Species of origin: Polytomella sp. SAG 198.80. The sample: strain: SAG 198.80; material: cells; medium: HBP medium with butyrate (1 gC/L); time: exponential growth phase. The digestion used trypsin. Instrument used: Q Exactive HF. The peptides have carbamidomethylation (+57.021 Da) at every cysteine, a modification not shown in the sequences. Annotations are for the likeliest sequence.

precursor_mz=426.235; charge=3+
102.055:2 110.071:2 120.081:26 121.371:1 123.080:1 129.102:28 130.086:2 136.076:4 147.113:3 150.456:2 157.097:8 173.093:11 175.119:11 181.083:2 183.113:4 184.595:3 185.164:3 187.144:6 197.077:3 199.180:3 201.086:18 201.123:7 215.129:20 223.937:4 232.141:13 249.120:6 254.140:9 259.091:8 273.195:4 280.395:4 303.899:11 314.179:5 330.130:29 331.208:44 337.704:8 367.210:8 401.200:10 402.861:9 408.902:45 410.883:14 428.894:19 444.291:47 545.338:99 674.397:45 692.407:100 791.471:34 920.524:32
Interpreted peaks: 175.12 y1+; 232.14 y2+; 331.21 y3+; 444.29 y4+; 545.34 y5+; 692.41 y6+; 791.47 y7+; 920.52 y8+; 157.10 b2+; 314.18 y3-NH3+; 674.40 y6-H2O+; 337.70 y6-H2O++; 129.10 a2+; 173.09 int AE-CO; 201.09 int AE; 249.12 int FT; 259.09 int EE; 330.13 int AEE; 102.06 imm E; 120.08 imm F
What it could be:
1) GVAEEVFTLVGR (prob. 0.99)
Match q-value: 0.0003
Protein match: Citrate synthase (PPAR00522_LOCUS16963, A0A7S0VEM7)
Order not fixed by the main ion series: G1-V2, A3-E4